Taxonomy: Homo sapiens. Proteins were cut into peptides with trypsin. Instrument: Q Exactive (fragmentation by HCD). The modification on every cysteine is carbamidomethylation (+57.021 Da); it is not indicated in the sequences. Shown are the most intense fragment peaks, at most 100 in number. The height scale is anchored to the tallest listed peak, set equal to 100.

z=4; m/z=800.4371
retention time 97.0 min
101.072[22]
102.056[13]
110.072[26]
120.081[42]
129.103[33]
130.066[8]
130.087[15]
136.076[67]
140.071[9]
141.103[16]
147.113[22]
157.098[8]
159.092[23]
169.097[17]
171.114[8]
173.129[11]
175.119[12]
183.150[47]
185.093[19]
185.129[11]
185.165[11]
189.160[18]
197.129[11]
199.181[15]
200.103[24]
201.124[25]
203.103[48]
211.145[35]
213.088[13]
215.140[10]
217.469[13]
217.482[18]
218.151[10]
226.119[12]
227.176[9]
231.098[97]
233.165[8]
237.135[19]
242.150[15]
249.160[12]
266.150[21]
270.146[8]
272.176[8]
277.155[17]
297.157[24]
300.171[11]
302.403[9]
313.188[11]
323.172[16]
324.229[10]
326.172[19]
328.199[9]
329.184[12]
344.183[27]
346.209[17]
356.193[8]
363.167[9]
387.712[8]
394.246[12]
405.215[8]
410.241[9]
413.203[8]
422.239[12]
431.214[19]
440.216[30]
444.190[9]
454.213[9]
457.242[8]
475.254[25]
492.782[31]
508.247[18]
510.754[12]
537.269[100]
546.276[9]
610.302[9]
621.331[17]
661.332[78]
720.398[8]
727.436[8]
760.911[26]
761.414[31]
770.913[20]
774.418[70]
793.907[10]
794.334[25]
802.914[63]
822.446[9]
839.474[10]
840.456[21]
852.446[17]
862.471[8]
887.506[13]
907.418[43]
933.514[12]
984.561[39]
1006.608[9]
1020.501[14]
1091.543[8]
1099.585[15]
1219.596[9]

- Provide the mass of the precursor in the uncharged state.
  Taking the proton mass 1.00728 off the m/z and then multiplying by 4 gives 3197.719 Da.

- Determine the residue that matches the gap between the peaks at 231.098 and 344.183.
  The gap comes to 113.085. The residue that fits is leucine or isoleucine (L/I), residue mass 113.084.

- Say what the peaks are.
  101.072 -> imm(Q), 102.056 -> imm(E), 129.103 -> y1-H2O, 130.087 -> y1-NH3, 147.113 -> y1, 159.092 -> imm(W), 201.124 -> y2-NH3, 203.103 -> a2, 213.088 -> b2-H2O, 218.151 -> y2, 226.119 -> PAG internal, 231.098 -> b2, 266.150 -> PPA internal, 297.157 -> PAQ internal, 313.188 -> AQI internal, 323.172 -> PPAG internal, 324.229 -> PII internal, 326.172 -> b3-H2O, 328.199 -> y3-H2O, 329.184 -> y3-NH3, 344.183 -> b3, 346.209 -> y3, 356.193 -> LQN internal, 387.712 -> y6^2, 410.241 -> PAQI internal, 413.203 -> b4-H2O, 422.239 -> PPAGV internal, 431.214 -> b4, 440.216 -> PAGVD internal, 444.190 -> WEQ internal, 457.242 -> y4-H2O, 475.254 -> y4, 492.782 -> y8^2, 537.269 -> PPAGVD internal, 661.332 -> y5, 760.911 -> y14^2, 761.414 -> y14^2 isotope, 774.418 -> y6, 822.446 -> b8-H2O, 840.456 -> b8, 887.506 -> y7, 984.561 -> y8, 1099.585 -> y9

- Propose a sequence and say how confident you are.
  TELSPAQIK[GG]QLLQNPPAGVDPIIWEQAK
Probability: 0.99
Other possibilities: n/a

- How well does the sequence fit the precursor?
  The deviation from the calculated m/z of 800.4344 is +3.4 ppm.

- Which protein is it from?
  Nucleoporin p54 (NUP54, Q7Z3B4), residues 286 to 313.